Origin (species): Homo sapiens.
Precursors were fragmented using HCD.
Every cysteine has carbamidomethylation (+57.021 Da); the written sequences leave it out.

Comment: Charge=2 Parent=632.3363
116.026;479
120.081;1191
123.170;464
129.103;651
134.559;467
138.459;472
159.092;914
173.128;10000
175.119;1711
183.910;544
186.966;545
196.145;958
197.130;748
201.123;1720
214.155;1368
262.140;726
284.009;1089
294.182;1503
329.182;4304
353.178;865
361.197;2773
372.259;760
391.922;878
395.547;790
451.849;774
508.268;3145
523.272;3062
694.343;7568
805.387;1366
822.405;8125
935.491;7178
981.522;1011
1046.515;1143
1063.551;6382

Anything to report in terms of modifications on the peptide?
No, nothing to report.

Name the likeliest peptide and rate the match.
SIQIQWFWR
P(correct): 99%
Also possible: none found

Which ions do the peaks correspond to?
ion	m/z
immonium F	120.081
immonium W	159.092
a2	173.128
y1	175.119
b2	201.123
b3	329.182
y2	361.197
y3	508.268
y4	694.343
y5-NH3	805.387
y5	822.405
y6	935.491
y7-NH3	1046.515
y7	1063.551

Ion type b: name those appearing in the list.
b2 and b3.

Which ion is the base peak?
You are looking at a2 at m/z 173.128, which corresponds to the first 2 residues (SI), charge 1+, minus CO.

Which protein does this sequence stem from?
E3 ubiquitin-protein ligase HUWE1 (HUWE1, Q7Z6Z7), residues 4275 to 4283.